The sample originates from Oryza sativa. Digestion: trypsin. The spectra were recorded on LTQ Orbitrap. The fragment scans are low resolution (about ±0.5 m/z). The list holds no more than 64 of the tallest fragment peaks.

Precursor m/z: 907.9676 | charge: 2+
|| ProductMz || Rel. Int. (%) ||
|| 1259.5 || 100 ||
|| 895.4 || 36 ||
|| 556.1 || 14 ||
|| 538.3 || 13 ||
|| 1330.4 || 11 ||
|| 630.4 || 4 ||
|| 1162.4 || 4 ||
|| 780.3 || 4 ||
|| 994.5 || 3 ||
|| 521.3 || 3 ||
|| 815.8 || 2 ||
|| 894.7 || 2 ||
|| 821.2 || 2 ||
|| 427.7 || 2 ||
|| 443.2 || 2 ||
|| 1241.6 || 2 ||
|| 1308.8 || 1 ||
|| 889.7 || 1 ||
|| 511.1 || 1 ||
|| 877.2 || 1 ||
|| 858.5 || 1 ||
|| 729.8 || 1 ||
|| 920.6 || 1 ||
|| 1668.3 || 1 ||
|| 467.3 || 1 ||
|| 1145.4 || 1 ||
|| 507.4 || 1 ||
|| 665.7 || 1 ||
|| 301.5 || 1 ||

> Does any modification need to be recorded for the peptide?
No, nothing to report.

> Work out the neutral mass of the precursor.
Take the m/z, subtract 1.00728, multiply what remains by 2, and you get 1813.921 Da.

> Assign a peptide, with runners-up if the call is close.
AIATQAPPAVPQYSSGEK - 0.99

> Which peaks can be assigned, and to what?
{"b6-H2O": 538.3, "b6": 556.1, "y12++": 630.4, "y16++": 815.8, "y8": 895.4, "y9": 994.5, "y11": 1162.4, "y12": 1259.5, "y13": 1330.4}

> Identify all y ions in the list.
y8, y9, y11, y12, y13 and y16.

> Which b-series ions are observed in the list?
b6.

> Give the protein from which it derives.
Glyceraldehyde-3-phosphate dehydrogenase (Os02g0171100, A0A0P0VF84), residues 58 to 75.

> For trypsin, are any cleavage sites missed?
No.